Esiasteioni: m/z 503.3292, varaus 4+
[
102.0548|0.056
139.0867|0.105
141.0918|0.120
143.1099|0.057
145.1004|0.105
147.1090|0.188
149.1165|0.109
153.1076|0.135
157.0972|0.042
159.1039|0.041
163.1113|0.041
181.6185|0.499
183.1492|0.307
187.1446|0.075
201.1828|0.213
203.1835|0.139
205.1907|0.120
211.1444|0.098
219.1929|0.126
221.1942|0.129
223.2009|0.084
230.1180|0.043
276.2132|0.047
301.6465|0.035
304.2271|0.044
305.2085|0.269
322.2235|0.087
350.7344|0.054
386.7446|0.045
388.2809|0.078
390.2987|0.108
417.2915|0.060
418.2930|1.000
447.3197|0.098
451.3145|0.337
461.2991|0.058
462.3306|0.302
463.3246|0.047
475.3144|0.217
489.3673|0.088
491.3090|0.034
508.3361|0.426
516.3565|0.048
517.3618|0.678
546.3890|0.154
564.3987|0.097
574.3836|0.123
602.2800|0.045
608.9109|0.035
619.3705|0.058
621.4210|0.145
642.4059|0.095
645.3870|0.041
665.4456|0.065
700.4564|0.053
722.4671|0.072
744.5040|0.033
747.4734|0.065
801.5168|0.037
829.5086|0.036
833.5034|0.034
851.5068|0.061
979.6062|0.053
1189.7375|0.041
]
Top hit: (+304.21)-LVPLK(+304.21)E(+57.02)TIK(+304.21) (confidence 70%)
Marked peaks:
[
102.0548|0.056 (unknown)
139.0867|0.105 (unknown)
141.0918|0.120 (unknown)
143.1099|0.057 (unknown)
145.1004|0.105 (unknown)
147.1090|0.188 (unknown)
149.1165|0.109 (unknown)
153.1076|0.135 (unknown)
157.0972|0.042 (unknown)
159.1039|0.041 (unknown)
163.1113|0.041 (unknown)
181.6185|0.499 (unknown)
183.1492|0.307 (unknown)
187.1446|0.075 (unknown)
201.1828|0.213 (unknown)
203.1835|0.139 (unknown)
205.1907|0.120 (unknown)
211.1444|0.098 (unknown)
219.1929|0.126 (unknown)
221.1942|0.129 (unknown)
223.2009|0.084 (unknown)
230.1180|0.043 (unknown)
276.2132|0.047 (unknown)
301.6465|0.035 (unknown)
304.2271|0.044 (unknown)
305.2085|0.269 (whole tag)
322.2235|0.087 (unknown)
350.7344|0.054 (unknown)
386.7446|0.045 (unknown)
388.2809|0.078 (unknown)
390.2987|0.108 (a1)
417.2915|0.060 (unknown)
418.2930|1.000 (b1)
447.3197|0.098 (unknown)
451.3145|0.337 (y1)
461.2991|0.058 (unknown)
462.3306|0.302 (unknown)
463.3246|0.047 (unknown)
475.3144|0.217 (unknown)
489.3673|0.088 (a2)
491.3090|0.034 (unknown)
508.3361|0.426 (unknown)
516.3565|0.048 (unknown)
517.3618|0.678 (b2)
546.3890|0.154 (y2-H2O)
564.3987|0.097 (y2)
574.3836|0.123 (unknown)
602.2800|0.045 (unknown)
608.9109|0.035 (unknown)
619.3705|0.058 (unknown)
621.4210|0.145 (unknown)
642.4059|0.095 (y5++)
645.3870|0.041 (unknown)
665.4456|0.065 (y3)
700.4564|0.053 (unknown)
722.4671|0.072 (unknown)
744.5040|0.033 (unknown)
747.4734|0.065 (y7++)
801.5168|0.037 (unknown)
829.5086|0.036 (unknown)
833.5034|0.034 (y4-H2O)
851.5068|0.061 (y4)
979.6062|0.053 (unknown)
1189.7375|0.041 (unknown)
]

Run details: The sample under study is from Capra hircus. The sample: strain: Anhui white goat; material: ovary; itraq mix: prepubertal and pubertal ovaries. The protease used was trypsin. Mass spectrometer: Q Exactive HF.